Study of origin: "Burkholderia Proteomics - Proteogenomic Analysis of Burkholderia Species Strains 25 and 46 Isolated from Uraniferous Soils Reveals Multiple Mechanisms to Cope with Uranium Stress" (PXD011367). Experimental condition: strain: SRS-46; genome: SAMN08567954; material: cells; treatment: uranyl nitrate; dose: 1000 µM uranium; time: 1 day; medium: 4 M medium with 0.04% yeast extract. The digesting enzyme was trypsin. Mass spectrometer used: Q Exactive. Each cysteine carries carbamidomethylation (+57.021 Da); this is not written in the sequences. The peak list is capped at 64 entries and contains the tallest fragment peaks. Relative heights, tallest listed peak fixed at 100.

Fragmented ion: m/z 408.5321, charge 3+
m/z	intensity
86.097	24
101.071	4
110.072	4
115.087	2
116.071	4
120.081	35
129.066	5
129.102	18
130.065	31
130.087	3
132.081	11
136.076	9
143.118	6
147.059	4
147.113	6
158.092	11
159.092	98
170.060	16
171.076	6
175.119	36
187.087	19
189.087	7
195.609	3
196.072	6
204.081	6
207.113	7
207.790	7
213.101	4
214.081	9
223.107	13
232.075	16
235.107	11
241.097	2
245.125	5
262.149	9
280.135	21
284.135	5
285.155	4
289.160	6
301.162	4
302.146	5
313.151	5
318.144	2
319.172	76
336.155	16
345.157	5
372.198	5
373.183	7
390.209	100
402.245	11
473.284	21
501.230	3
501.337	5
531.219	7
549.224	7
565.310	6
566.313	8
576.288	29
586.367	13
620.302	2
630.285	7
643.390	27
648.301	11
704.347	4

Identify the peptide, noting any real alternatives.
1) VSMSSGVWAGSR (confidence 0.99)

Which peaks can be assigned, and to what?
{"int(AG-28)": 101.071, "int(AG)": 129.066, "y1-17": 158.092, "W immonium": 159.092, "y1": 175.119, "y4^2": 195.609, "y2-17": 245.125, "y2": 262.149, "y5-17^2": 280.135, "y3-18": 301.162, "y3-17": 302.146, "b3": 318.144, "y3": 319.172, "y4-18": 372.198, "y4-17": 373.183, "y4": 390.209, "b6-18": 531.219, "y5": 576.288, "a7": 620.302, "b7-18": 630.285, "b7": 648.301}

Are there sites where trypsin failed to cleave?
Missed sites: 0.

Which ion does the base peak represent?
m/z 390.209, ion y4, the last 4 residues (AGSR), charge 1+.

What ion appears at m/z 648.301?
m/z: 648.301 | Ion: b7 | Description: the first 7 residues (VSMSSGV), charge 1+